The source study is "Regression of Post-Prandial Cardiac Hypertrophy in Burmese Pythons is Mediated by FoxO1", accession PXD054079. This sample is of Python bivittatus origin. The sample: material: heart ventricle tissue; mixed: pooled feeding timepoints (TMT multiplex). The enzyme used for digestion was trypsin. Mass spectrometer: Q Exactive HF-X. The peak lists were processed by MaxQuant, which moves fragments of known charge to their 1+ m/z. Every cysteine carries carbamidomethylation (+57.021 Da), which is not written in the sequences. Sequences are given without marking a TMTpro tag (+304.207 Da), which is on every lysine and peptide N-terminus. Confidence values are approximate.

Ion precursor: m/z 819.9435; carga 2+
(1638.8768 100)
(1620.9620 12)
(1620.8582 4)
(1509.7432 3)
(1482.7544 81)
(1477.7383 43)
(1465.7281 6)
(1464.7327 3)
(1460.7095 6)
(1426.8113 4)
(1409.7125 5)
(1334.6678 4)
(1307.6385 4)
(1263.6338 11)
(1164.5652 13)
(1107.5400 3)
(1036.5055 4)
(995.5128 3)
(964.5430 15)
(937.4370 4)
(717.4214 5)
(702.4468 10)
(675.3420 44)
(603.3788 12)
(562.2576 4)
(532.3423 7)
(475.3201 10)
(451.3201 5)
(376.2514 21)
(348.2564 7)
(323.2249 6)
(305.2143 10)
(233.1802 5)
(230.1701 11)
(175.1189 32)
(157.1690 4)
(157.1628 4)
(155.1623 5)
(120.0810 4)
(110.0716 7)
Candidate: AVGAVFDISNADR
Conf.: 99%
Molecular formula: C65[13C]7H116N18[15N]2O23 | Calculated mass: 1637.8698 Da | Share of listed intensity explained: 57% | Cleavages seen: 8 of 12 | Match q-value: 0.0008 | Protein: Creatine kinase M-type (CKM, A0A9F2QYM1) | Taxon: Python bivittatus | Stretches of unproven order: F6-D7, S9-D12
Ion assignments: 175.1189 = y1; 562.2576 = y5; 675.3420 = y6; 937.4370 = y8; 1036.5055 = y9; 1107.5400 = y10; 1164.5652 = y11; 1263.6338 = y12; 376.2514 = b1; 475.3201 = b2; 532.3423 = b3; 603.3788 = b4; 702.4468 = b5; 964.5430 = b7; 348.2564 = a1; 1638.8768 = prec; 120.0810 = Imm-F; 305.2143 = intact tag